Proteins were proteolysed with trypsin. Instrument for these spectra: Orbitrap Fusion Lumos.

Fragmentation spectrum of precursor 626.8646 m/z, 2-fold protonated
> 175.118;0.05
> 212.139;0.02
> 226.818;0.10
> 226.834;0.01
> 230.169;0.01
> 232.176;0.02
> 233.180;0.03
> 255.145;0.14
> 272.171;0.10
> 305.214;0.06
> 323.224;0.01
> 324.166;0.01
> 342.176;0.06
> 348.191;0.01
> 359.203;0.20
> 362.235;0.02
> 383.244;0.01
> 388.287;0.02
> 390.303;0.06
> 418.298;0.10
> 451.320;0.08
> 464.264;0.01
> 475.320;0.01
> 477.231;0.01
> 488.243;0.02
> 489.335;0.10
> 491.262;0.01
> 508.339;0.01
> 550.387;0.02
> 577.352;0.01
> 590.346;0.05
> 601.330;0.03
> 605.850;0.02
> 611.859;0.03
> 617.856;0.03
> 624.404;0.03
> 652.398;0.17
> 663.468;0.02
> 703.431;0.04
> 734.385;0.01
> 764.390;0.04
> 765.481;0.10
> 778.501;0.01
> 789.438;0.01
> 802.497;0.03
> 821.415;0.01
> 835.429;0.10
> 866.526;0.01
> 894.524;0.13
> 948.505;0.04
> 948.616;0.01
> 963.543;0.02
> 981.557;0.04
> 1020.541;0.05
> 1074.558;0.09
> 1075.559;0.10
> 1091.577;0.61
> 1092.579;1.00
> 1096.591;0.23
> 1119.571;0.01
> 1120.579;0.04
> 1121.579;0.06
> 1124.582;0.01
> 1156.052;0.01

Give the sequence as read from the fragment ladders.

Neutral precursor mass: 1251.715 Da, from m/z 626.8646 at charge 2+.

From the C-terminus, the y series, with water plus one proton (19.018) as its origin:
y1 175.118: +156.100 = R
y2 272.171: +97.053 = P
y3 359.203: +87.032 = S
y4 488.243: +129.040 = E
y5 601.330: +113.087 = L/I
y6 764.390: +163.060 = Y
y7 835.429: +71.039 = A
Delta mass, final y ion to intact peptide (MH+): 417.29 = L/I with the terminal +304.21

b series (read from the N-terminus; start 1.007, a proton):
b1 418.298: +417.291 = L/I with the terminal +304.21
b2 489.335: +71.037 = A
b3 652.398: +163.063 = Y
b4 765.481: +113.083 = L/I
b5 894.524: +129.043 = E
b6 981.557: +87.033 = S
Last b -> MH+ - H2O (whole peptide): 253.15 = a gap (could be P + R, in either order)

Peptide matched to the spectrum: (+304.21)-LAYLESPR, computed mass 1251.715 Da. Telling L from I takes more than these masses.

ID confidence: 99%
What each peak is: 175.118 (y1), 255.145 (y2-17), 272.171 (y2), 305.214 (tag ion), 342.176 (y3-17), 348.191 (int AYL), 359.203 (y3), 390.303 (a1), 418.298 (b1), 477.231 (int AYLE), 488.243 (y4), 489.335 (b2), 601.330 (y5), 617.856 (p-18(2+)), 624.404 (a3), 652.398 (b3), 764.390 (y6), 765.481 (b4), 835.429 (y7), 866.526 (a5), 894.524 (b5), 963.543 (b6-18), 981.557 (b6)